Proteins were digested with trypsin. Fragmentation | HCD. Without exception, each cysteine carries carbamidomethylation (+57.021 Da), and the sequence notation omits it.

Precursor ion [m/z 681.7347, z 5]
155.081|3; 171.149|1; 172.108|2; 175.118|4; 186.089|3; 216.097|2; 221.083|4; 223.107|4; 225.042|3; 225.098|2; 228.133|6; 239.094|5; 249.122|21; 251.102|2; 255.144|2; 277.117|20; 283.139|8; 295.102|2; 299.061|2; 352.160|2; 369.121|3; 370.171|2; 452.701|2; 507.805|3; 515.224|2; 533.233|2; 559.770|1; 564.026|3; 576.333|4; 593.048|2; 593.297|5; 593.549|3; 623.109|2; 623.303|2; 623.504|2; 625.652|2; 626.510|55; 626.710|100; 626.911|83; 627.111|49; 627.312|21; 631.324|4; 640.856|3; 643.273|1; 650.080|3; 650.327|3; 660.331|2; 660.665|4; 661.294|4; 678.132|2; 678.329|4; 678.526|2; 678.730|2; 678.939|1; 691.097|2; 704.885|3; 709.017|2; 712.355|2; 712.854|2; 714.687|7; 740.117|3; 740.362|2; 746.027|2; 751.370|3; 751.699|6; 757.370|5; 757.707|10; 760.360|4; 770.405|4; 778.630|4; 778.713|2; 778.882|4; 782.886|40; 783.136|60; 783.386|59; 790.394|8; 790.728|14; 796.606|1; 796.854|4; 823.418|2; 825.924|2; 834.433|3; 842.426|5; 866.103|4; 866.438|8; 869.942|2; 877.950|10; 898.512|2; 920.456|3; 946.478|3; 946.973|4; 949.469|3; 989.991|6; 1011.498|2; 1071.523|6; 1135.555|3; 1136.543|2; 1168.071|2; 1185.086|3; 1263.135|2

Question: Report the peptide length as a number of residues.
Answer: It contains 30 residues.

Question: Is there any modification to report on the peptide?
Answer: Modifications to report: none.

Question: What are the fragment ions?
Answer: 175.118 [y1+ +R]; 507.805 [y9++]; 576.333 [y10++ +H]; 640.856 [y11++ +E]; 704.885 [y12++ +Q]; 770.405 [y13++ +M]; 834.433 [y14++ +Q]; 877.950 [y15++ +S]; 946.478 [y16++ +H]; 631.324 [y16+++]; 989.991 [y17++ +S]; 660.331 [y17+++]; 1071.523 [y18++ +Y]; 714.687 [y18+++]; 757.370 [y19+++ +Q]; 1185.086 [y20++ +V]; 790.394 [y20+++]; 823.418 [y21+++ +V]; 1263.135 [y22++ +G]; 842.426 [y22+++]; 866.103 [y23+++ +A]; 920.456 [y24+++ +Y]; 949.469 [y25+++ +S]; 626.510 [y28^5 +PGQ]; 277.117 [b2+ +FE]; 228.133 [y4-NH3++]; 898.512 [y8-NH3+]; 825.924 [y14-NH3++]; 249.122 [a2+]; 678.132 [parent-H2O^5]; 678.329 [parent-NH3^5]; 1135.555 [parent+++]; 626.710 [y28^5 isotope]; 626.911 [y28^5 2nd isotope]; 627.111 [y28^5 3rd isotope]; 660.665 [y17+++ isotope]; 678.526 [parent-NH3^5 isotope]; 678.730 [parent-NH3^5 2nd isotope]; 757.707 [y19+++ isotope]; 790.728 [y20+++ isotope]; 866.438 [y23+++ isotope]; 946.973 [y16++ isotope]

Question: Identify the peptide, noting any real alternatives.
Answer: FEPGQSYAGVVQYSHSQMQEHVSLRSPSIR
Estimated confidence: 99%
Alternative assignments: none in contention